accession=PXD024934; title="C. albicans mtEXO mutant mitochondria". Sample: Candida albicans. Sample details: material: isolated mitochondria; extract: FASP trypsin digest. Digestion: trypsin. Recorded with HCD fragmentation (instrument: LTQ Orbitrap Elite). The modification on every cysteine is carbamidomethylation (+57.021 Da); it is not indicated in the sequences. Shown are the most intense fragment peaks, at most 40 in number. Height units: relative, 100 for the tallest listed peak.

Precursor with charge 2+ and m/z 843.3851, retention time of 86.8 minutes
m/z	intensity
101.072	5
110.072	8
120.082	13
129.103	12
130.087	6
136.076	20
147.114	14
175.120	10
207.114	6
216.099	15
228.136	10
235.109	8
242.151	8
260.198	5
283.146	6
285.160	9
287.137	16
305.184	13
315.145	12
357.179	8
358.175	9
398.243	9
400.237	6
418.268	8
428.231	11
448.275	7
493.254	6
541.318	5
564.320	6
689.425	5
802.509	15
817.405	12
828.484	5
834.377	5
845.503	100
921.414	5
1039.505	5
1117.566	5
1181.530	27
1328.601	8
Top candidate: SQAAFPYSPEDNFGR
Certainty: 99%
Molecular formula: C75H104N20O25
Intensity explained: 30%
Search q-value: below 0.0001
From protein: Fmp45p (FMP45, A0A1D8PR25)
Location: 75-89
Observed mass: 1684.756 Da
Residues whose order the peaks leave open: S1-Q2, P6-Y7, P9-D11, N12-G14
Explained peaks: 1181.530 y10 | 136.076 imm. Y | 287.137 b3 | 216.099 b2 | 120.082 imm. F | 175.120 y1 | 358.175 b4 | 1328.601 y11 | 493.254 y4 | 834.377 y7 | 101.072 imm. Q | 921.414 y8